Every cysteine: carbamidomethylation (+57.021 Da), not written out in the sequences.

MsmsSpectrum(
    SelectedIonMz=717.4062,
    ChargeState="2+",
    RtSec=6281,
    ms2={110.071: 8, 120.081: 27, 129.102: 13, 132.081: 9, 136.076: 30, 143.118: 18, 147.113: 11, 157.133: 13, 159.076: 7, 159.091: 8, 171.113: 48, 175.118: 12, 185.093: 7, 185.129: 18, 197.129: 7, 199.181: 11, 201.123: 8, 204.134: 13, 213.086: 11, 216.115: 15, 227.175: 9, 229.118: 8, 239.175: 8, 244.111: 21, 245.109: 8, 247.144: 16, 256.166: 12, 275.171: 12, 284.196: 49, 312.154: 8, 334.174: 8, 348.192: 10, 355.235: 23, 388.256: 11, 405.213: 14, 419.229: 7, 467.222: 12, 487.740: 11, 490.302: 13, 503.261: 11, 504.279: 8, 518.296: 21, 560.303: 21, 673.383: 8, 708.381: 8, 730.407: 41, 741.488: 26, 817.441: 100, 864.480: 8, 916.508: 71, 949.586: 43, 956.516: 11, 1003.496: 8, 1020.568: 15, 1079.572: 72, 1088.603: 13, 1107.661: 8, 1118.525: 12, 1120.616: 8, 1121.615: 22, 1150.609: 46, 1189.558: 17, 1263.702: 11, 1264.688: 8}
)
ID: VALAYVSGLGDLAGK
Assignment confidence: 99%
Chemical formula: C65H108N16O20
Theoretical neutral mass: 1432.7926 Da
Precursor error: +3.7 ppm
Matched intensity: 61%
Interpreted peaks: y1 = 147.113, y2 = 204.134, y3 = 275.171, y4 = 388.256, y6 = 560.303, y7 = 673.383, y8 = 730.407, y9 = 817.441, y10 = 916.508, y11 = 1079.572, y12 = 1150.609, y13 = 1263.702, b2 = 171.113, b3 = 284.196, b4 = 355.235, b5 = 518.296, y1-H2O = 129.102, a2 = 143.118, a5 = 490.302, internal AL-CO = 157.133, internal AL = 185.129, internal DL-CO = 201.123, internal DL = 229.118, internal ALA = 256.166, internal AYV = 334.174, internal LAY = 348.192, internal ALAY = 419.229, imm. Y = 136.076

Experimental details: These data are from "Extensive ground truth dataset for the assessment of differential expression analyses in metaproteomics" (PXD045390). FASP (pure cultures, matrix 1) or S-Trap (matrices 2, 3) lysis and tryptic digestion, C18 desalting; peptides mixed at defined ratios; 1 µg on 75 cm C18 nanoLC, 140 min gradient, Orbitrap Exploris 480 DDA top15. Proteins were subjected to digestion with trypsin. Which instrument and fragmentation? Orbitrap Exploris 480 and HCD.